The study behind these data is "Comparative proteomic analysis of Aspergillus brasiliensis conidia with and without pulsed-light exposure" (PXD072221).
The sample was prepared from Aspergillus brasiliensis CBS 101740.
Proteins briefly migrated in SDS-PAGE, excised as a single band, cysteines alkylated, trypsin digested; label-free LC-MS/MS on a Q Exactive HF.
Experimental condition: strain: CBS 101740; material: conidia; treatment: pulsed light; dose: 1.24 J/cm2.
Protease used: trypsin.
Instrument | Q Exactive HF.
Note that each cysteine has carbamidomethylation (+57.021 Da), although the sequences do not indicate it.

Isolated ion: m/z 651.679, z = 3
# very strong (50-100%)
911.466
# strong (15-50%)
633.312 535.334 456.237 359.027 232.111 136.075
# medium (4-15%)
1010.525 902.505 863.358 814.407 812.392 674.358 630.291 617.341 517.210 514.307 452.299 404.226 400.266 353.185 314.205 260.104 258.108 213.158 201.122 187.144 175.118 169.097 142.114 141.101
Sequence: CVEQLLSLVPNADNPKR
Assignment confidence: near certain, 99%
Could also be: none
PTMs: only the fixed ones
Calculated mass: 1952.0149 Da
Bonds covered: 9 of 16
From protein: Oleate hydratase (ASPBRDRAFT_133809, A0A1L9U9A2)
Neutral mass: 1952.015 Da
Order taken from the database: C1-V2, E3-Q4, L6-L8, N11-D13, P15-K16
Explained peaks:
- 175.12: y1
- 201.12: int. LS
- 213.16: int. LV
- 232.11: a2
- 258.11: int. EQ
- 260.10: b2
- 314.21: int. LLS
- 400.27: y3
- 456.24: y8(2+)
- 514.31: y4
- 517.21: b4
- 630.29: b5
- 812.39: b7-H2O
- 814.41: y7
- 911.47: y8
- 1010.53: y9